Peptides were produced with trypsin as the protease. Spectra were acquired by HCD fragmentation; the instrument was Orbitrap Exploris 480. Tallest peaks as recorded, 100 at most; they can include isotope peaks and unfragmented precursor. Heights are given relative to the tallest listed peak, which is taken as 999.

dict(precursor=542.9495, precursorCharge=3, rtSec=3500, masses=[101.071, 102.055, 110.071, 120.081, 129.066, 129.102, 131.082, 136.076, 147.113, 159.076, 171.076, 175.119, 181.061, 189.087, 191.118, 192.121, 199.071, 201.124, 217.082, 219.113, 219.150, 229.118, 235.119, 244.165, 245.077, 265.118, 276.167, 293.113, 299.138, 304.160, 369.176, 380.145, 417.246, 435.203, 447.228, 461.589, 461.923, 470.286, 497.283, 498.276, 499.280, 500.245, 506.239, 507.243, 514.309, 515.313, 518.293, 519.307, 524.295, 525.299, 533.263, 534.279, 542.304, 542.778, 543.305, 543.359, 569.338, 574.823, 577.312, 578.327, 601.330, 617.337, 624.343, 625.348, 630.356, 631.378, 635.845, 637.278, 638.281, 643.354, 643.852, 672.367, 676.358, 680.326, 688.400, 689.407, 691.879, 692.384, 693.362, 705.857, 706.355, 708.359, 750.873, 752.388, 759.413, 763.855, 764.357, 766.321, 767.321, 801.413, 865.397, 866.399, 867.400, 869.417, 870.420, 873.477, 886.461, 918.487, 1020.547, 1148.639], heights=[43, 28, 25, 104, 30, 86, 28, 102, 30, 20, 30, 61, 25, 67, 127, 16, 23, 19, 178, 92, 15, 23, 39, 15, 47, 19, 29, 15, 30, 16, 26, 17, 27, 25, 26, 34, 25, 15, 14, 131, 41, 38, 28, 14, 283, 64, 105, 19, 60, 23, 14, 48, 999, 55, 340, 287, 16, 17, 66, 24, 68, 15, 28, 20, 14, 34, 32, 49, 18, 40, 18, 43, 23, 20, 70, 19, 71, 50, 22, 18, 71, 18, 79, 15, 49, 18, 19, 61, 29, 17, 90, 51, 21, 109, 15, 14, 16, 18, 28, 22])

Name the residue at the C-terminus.
R, that is, arginine.

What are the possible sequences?
* DEPHKFNAGLTLER [very likely]

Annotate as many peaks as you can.
175.119 is y1; 304.160 is y2; 417.246 is y3; 518.293 is y4; 631.378 is y5; 688.400 is y6; 873.477 is y8; 1020.547 is y9; 1148.639 is y10; 574.823 is y10 2+; 643.354 is y11 2+; 691.879 is y12 2+; 461.589 is y12 3+; 245.077 is b2; 217.082 is a2; 102.055 is imm(E); 110.071 is imm(H); 120.081 is imm(F); 461.923 is y12 3+ isotope; 643.852 is y11 2+ isotope; 689.407 is y6 isotope; 692.384 is y12 2+ isotope